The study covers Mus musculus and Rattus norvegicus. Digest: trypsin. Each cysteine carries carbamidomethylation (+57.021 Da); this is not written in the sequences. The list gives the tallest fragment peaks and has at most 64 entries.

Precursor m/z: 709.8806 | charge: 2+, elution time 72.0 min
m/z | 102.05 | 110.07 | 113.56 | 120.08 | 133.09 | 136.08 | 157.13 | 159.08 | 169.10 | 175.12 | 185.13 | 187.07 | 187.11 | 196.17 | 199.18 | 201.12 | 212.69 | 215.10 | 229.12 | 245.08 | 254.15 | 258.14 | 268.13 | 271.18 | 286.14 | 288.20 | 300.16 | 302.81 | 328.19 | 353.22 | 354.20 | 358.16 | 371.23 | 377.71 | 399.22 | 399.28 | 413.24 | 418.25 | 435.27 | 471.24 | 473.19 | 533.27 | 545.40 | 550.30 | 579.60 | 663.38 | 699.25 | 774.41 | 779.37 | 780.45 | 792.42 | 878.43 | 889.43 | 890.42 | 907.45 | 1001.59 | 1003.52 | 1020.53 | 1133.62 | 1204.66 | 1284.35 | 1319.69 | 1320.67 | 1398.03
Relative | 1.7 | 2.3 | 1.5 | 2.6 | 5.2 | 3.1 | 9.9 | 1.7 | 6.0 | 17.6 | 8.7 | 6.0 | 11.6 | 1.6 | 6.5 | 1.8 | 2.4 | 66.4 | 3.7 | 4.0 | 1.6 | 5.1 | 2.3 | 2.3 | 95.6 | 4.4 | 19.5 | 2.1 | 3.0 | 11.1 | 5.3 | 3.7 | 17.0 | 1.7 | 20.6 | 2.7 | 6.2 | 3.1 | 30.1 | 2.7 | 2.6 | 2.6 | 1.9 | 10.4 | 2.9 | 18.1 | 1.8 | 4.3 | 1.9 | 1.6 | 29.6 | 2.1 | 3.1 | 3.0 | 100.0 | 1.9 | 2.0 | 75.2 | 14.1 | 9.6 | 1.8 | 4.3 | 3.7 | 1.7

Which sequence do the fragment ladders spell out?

With m/z 709.8806 and charge 2+, the precursor has a neutral mass of 1417.747 Da.

y-ion series, C-terminus onward, starting at 19.018 (water plus a proton):
y1 175.12: +156.10 = R
y2 288.20: +113.08 = L/I
y3 435.27: +147.07 = F
y4 550.30: +115.03 = D
y5 663.38: +113.08 = L/I
y6 792.42: +129.04 = E
y7 907.45: +115.03 = D
y8 1020.53: +113.08 = L/I
y9 1133.62: +113.09 = L/I
y10 1204.66: +71.04 = A
y11 1319.69: +115.03 = D
MH+ exceeds the last y ion by 99.06, corresponding to V

b ions in order from the N-terminus, measured from a proton (1.007):
b2 215.10: +214.09 = maybe D + V; order not shown
b3 286.14: +71.04 = A
b4 399.22: +113.08 = L/I

The matched peptide is VDALIDEIDFLR, calculated mass 1417.745 Da. Note that the steps do not separate L from I.

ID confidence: 99%
Peak labels:
y7: 907.45
b3: 286.14
y8: 1020.53
b2: 215.10
y3: 435.27
y6: 792.42
b4: 399.22
internal DAL: 300.16
y5: 663.38
y1: 175.12
a4: 371.23
y9: 1133.62
a2: 187.11
y4: 550.30
internal AL-CO: 157.13
y10: 1204.66
internal AL: 185.13
internal DALI: 413.24
internal DA: 187.07
a3: 258.14
y2: 288.20
y11: 1319.69
y6-H2O: 774.41
internal DE: 245.08
internal IDE: 358.16
internal ID: 229.12
y7-H2O: 889.43
y3-NH3: 418.25
y7-NH3: 890.42
internal LIDE: 471.24
internal DEID: 473.19
imm F: 120.08
y4-NH3: 533.27
b3-H2O: 268.13
y2-NH3: 271.18
y8-NH3: 1003.52
internal ID-CO: 201.12
internal DA-CO: 159.08
imm E: 102.05